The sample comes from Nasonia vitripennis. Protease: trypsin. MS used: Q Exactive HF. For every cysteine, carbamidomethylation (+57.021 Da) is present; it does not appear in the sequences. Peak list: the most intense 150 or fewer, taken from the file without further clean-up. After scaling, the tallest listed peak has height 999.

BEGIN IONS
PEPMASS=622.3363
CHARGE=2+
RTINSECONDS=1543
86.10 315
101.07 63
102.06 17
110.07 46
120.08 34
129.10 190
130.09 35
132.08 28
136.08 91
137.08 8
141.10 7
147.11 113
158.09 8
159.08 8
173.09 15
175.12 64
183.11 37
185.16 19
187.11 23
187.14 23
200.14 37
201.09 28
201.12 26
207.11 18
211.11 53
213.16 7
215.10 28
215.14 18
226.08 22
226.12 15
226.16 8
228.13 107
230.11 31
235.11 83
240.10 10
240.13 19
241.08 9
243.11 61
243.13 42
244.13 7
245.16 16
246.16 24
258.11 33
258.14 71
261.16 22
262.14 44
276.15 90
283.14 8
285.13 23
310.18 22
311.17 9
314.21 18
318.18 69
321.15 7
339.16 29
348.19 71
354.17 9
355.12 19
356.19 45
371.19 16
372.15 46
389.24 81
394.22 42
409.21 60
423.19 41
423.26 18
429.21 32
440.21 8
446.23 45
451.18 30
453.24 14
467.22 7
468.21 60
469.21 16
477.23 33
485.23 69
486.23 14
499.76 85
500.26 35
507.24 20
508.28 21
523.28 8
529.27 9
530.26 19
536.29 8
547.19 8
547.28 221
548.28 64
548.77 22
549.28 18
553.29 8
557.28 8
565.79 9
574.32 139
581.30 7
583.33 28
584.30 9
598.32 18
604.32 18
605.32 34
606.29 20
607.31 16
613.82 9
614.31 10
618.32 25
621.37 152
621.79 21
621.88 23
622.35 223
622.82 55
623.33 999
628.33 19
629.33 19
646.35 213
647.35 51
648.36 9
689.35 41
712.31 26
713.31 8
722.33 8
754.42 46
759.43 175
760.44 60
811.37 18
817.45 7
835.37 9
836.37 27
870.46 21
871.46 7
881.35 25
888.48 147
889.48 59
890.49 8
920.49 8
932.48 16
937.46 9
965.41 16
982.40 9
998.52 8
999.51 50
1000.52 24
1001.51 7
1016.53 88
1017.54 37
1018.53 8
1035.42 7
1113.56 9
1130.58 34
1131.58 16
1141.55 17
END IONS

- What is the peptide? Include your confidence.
  INQEIVTQGNK (99%)

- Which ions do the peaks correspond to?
  86.10: Imm-L/I
101.07: Imm-Q
102.06: Imm-E
129.10: y_1-H2O
130.09: y_1-NH3
147.11: y_1
183.11: internal VT-H2O
185.16: internal IV-CO
200.14: a_2
201.12: internal VT
211.11: b_2-NH3
213.16: internal IV
215.14: internal EI-CO
228.13: b_2
230.11: internal TQ
240.10: internal QE-H2O
243.11: internal NQ
243.13: internal EI
244.13: y_2-NH3
258.11: internal QE
261.16: y_2
314.21: internal IVT
318.18: y_3
339.16: b_3-NH3
356.19: b_3
371.19: internal QEI
372.15: internal NQE
429.21: y_4-NH3
467.22: b_4-H2O
468.21: b_4-NH3
469.21: b_4-NH3 iso1
485.23: b_4
499.76: y_9-H2O(2+)
500.26: y_9-H2O(2+) iso1
529.27: y_5-H2O
530.26: y_5-NH3
547.28: y_5
557.28: y_10-NH3(2+)
565.79: y_10(2+)
598.32: b_5
613.82: precursor-NH3(2+)
628.33: y_6-H2O
629.33: y_6-NH3
646.35: y_6
647.35: y_6 iso1
648.36: y_6 iso2
759.43: y_7
760.44: y_7 iso1
870.46: y_8-H2O
871.46: y_8-H2O iso1
888.48: y_8
889.48: y_8 iso1
890.49: y_8 iso2
998.52: y_9-H2O
999.51: y_9-NH3
1000.52: y_9-NH3 iso1
1016.53: y_9
1017.54: y_9 iso1
1130.58: y_10
1131.58: y_10 iso1